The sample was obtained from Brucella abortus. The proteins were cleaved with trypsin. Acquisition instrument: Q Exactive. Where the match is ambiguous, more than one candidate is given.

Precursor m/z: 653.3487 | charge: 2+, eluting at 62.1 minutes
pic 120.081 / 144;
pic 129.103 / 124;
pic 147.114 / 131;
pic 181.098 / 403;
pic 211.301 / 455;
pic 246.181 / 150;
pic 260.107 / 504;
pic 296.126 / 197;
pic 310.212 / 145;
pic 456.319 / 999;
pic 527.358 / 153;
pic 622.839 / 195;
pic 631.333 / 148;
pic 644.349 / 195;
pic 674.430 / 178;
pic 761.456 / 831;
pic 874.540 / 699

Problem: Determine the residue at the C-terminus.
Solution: Lysine, written K.

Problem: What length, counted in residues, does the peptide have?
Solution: The peptide has 12 residues.

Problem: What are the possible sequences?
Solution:
1) GDMQLSFAPLVK - near certain, 99%

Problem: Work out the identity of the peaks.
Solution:
120.081,Imm-F
129.103,y1-H2O
147.114,y1
246.181,y2
260.107,int MQ
310.212,int PLV
456.319,y4
527.358,y5
644.349,precursor-H2O^2
674.430,y6
761.456,y7
874.540,y8

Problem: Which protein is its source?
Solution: Serine protease (BruAb1_1212, Q57CT4), residues 41 to 52.

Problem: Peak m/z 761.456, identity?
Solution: Peak at m/z 761.456, assigned y7: the last 7 residues (SFAPLVK), charge 1+.